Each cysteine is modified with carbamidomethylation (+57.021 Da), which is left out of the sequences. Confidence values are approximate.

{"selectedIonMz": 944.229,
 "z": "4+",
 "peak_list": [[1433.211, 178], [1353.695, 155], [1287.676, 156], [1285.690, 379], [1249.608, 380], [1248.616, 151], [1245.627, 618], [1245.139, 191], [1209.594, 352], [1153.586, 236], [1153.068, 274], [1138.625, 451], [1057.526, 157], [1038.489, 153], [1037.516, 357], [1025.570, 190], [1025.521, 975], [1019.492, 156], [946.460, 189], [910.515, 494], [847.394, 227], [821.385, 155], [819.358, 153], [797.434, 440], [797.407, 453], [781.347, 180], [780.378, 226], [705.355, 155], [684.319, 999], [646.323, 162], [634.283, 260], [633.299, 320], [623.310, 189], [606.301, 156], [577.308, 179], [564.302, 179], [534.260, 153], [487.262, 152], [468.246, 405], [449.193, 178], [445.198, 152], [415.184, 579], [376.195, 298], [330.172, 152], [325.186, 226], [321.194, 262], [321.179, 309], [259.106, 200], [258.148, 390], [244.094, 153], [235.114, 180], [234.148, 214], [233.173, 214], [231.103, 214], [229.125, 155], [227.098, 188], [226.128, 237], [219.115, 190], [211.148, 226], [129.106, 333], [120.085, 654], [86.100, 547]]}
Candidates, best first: {"DGIEFAFKEPNPQGESHPPLNLAFLDILSEFSSK": "fairly confident, 90%"}
Mods: none
Formula: C173H257N41O54
Calculated monoisotopic mass: 3772.8625 Da
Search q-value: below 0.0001
Source protein: Cohesin subunit SA-2 (STAG2, Q8N3U4)
Peaks accounted for:
mz,ion
86.100,immonium L/I
234.148,y2
258.148,a3
321.179,y3
415.184,b4
468.246,y4
633.299,b6
684.319,y6
780.378,y7-NH3
797.407,y7
821.385,b15-H2O++
1019.492,b9-H2O
1025.521,y9
1037.516,b9
1138.625,y10
1153.068,b21++
1209.594,b22++
1245.139,b23++
1248.616,b11
1285.690,y11

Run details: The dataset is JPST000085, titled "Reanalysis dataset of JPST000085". Source organism: Homo sapiens. Deep single-shot proteome profiling of a human induced pluripotent stem cell line using a two-meter monolithic silica C18 capillary column without prefractionation. There are no experimental groups; runs appear to be repeated analyses of three samples. Sample conditions: strain: 585A1 induced pluripotent stem cell line; material: cells. The peptides come from proteins digested with trypsin. Acquired on TripleTOF 5600.